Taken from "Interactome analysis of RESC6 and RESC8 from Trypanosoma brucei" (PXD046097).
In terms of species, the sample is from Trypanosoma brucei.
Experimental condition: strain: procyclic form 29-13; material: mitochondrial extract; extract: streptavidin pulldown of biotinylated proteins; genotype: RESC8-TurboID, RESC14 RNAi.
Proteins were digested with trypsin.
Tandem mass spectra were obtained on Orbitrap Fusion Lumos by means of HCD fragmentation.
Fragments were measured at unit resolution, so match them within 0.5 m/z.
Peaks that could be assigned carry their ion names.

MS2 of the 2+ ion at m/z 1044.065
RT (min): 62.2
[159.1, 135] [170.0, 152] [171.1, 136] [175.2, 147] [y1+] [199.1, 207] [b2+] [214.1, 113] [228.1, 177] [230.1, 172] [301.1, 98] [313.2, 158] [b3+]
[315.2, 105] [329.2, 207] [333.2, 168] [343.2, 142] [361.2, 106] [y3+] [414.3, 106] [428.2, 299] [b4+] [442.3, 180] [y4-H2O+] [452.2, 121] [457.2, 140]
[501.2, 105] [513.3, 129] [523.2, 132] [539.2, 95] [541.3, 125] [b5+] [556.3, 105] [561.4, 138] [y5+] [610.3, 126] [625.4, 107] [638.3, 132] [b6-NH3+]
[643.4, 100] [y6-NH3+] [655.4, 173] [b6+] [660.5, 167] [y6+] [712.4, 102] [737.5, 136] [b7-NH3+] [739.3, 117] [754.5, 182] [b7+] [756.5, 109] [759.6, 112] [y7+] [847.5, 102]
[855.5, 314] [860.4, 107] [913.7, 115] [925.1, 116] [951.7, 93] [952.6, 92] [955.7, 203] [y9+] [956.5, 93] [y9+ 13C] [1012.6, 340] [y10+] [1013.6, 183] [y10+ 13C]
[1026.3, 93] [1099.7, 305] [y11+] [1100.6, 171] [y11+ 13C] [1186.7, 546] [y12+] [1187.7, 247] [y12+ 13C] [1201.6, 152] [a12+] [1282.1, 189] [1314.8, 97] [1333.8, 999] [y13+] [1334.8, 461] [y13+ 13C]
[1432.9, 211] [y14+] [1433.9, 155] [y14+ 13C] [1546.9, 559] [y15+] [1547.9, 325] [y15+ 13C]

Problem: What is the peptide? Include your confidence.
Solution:
#1 VVNDINVFSSGPVVVTVADR (99%)